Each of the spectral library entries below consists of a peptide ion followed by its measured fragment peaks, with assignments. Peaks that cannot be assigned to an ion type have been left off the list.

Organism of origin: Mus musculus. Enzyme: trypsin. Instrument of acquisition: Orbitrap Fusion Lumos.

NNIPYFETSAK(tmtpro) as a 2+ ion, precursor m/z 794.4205
120.081 33 immonium F
136.075 40 immonium Y
201.098 101 a2
211.082 34 b2-H2O
211.143 16 internal IP
212.066 289 b2-NH3
229.092 999 b2
233.128 332 internal PY-CO
249.123 21 internal FE-CO
261.123 292 internal PY
277.118 46 internal FE
283.142 74 internal YF-CO
305.214 52 intact tag
311.139 34 internal YF
314.182 31 a3
324.166 33 b3-H2O
342.177 225 b3
360.154 12 internal FET-H2O
378.165 27 internal FET
408.191 123 internal PYF
422.204 11 b4-NH3
440.181 20 internal YFE
451.319 369 y1
522.356 249 y2
537.233 92 internal PYFE
591.378 17 y3-H2O
609.388 305 y3
638.279 25 internal PYFET
692.424 21 y4-H2O
710.435 397 y4
821.467 58 y5-H2O
839.477 221 y5
968.534 19 y6-H2O
986.545 236 y6
1149.606 77 y7
1228.650 44 y8-H2O
1246.660 400 y8
Match probability: 99%

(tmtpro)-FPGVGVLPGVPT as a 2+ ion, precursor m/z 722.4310
120.081 30 immonium F
155.081 366 internal PG
183.149 19 internal LP-CO
199.108 34 y2-H2O
211.144 25 internal LP
217.118 999 y2
254.150 161 internal PGV
268.165 58 internal LPG
305.214 68 intact tag
311.172 26 internal PGVG
367.234 28 internal GVLP
424.288 98 a1
452.283 704 b1
470.261 87 y5
523.322 57 internal PGVGVL
606.357 132 b3
677.428 40 a4
705.425 172 b4
762.447 597 b5
833.520 74 a6
861.514 394 b6
974.598 215 b7
1128.672 24 b9
Match probability: 99%

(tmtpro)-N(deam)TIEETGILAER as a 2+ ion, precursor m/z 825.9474
112.087 57 immonium R-NH3
175.118 668 y1
287.134 57 y2-NH3
304.160 62 y2
305.214 189 intact tag
358.171 158 y3-NH3
375.198 69 y3
420.240 378 b1
471.256 50 y4-NH3
488.283 92 y4
521.289 156 b2
601.367 52 y5
634.373 166 b3
641.362 35 y6-NH3
658.388 145 y6
759.435 353 y7
763.415 204 b4
888.477 369 y8
892.457 162 b5
993.506 81 b6
1017.520 143 y9
1032.513 216 b7-H2O
1050.527 447 b7
1130.604 189 y10
1163.612 176 b8
1213.642 66 y11-H2O
1231.652 999 y11
1276.695 69 b9
Match probability: 99%

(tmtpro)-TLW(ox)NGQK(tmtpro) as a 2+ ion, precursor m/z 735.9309
305.214 589 intact tag
378.266 157 a1
406.261 999 b1
451.319 504 y1
491.350 180 a2
501.335 105 b2-H2O
519.345 378 b2
562.352 49 y2-NH3
579.378 147 y2
636.398 353 y3
721.420 169 b3
750.441 103 y4
835.461 71 b4
892.479 76 b5
952.516 54 y5
Match probability: 90%

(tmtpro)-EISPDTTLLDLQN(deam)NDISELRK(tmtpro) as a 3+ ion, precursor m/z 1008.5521
213.087 109 internal PD
305.214 251 intact tag
406.264 112 a1
434.257 699 b1
451.320 330 y1
547.342 460 b2
634.374 708 b3
697.387 183 y9++
720.503 183 y3
846.454 427 b5
1030.532 179 b7-H2O
1048.551 231 b7
1049.667 512 y6
1161.628 149 b8
1164.685 171 y7
1261.707 181 y8-NH3
1278.736 999 y8
1389.739 252 b10
1393.758 500 y9
1634.896 347 y11
1863.034 111 y13
Match probability: 98%